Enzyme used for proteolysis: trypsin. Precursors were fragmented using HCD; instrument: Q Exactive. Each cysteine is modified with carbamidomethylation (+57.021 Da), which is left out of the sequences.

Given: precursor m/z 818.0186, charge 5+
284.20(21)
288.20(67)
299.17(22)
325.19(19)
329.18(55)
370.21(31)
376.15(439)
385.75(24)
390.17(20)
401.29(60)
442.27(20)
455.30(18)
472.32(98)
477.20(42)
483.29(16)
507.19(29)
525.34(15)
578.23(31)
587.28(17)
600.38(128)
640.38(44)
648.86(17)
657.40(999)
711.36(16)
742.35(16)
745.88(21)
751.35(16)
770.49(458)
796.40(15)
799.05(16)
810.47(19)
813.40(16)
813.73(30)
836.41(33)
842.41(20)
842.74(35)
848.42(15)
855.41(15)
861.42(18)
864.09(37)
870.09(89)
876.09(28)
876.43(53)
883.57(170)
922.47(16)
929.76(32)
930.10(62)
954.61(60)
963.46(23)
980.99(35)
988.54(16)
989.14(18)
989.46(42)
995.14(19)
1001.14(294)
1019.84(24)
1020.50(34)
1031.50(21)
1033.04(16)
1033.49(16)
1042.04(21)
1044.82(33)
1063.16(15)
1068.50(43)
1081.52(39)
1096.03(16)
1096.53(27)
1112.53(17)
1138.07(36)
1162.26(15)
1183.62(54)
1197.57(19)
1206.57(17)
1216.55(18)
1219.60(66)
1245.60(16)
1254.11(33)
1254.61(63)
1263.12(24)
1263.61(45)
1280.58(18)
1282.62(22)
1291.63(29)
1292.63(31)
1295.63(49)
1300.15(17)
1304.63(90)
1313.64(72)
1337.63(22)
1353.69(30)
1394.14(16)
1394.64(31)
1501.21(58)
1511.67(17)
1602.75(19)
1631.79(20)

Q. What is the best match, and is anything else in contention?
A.
1. TLNLQNTHFANVHGLDRDDLYSTPYDMALIGQALIR [99%]

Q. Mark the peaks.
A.
mz,ion
657.40,y6
770.49,y7
376.15,internal-PYD
1001.14,b26^3
883.57,y8
600.38,y5
472.32,y4
1313.64,b23^2
288.20,y2
1219.60,b21^2
1254.61,b11
954.61,y9
401.29,y3
1501.21,b26^2
329.18,b3
876.43,b23^3 M+1
1263.61,b22^2 M+1
640.38,y6-17
1068.50,b28^3
477.20,internal-TPYD
1081.52,b19^2
1138.07,b20^2
842.74,b22^3 M+1
1044.82,b27^3
1254.11,b22-18^2
370.21,internal-IGQA
578.23,internal-PYDMA
813.73,b21^3 M+1
1353.69,b12
507.19,internal-PYDM
876.09,b23^3
1263.12,b22^2
385.75,y7^2
299.17,internal-IGQ
284.20,internal-LIG
745.88,b13^2
442.27,b4
842.41,b22^3
455.30,y4-17
813.40,b21^3
922.47,b8

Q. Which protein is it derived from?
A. serine-type D-Ala-D-Ala carboxypeptidase (dacA, B6EIF6), residues 157 to 192.

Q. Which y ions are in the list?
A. y2, y3, y4, y5, y6, y7, y8 and y9.

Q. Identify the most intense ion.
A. The m/z 657.40 peak is y6, meaning the last 6 residues (GQALIR), charge 1+.